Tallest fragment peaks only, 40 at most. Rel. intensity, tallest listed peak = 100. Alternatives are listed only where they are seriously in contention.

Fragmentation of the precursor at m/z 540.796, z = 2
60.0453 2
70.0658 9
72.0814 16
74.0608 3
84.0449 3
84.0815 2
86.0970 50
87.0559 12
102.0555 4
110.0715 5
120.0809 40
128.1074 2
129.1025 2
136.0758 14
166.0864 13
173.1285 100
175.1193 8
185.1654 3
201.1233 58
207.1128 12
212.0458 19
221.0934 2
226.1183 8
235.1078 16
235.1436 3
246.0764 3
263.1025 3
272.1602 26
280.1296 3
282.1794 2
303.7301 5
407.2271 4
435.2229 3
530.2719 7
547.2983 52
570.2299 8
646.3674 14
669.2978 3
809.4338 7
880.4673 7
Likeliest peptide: SLAYVPQFR (confident)
Modifications: none
Calculated mass: 1079.5764 Da
Intensity explained: 82%
Measured neutral mass: 1079.577 Da
Fragment assignments:
60.0453,a1
70.0658,imm. P
72.0814,imm. V
84.0449,imm. Q-NH3
86.0970,imm. L/I
120.0809,imm. F
136.0758,imm. Y
173.1285,a2
175.1193,y1
201.1233,b2
207.1128,int AY-CO
226.1183,int PQ
235.1078,int AY
272.1602,b3
407.2271,a4
435.2229,b4
530.2719,y4-NH3
547.2983,y4
646.3674,y5
809.4338,y6
880.4673,y7

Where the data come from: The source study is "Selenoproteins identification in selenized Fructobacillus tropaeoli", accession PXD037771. Source organism: Fructobacillus tropaeoli. Conditions of this sample: strain: CRL 2034; material: cell-free extract; medium: MRSf; time: 24 h growth; extract: size-exclusion chromatography selenium peak fraction, trypsin digest. Proteins were subjected to digestion with trypsin. Fragmentation: HCD; instrument: Q Exactive HF.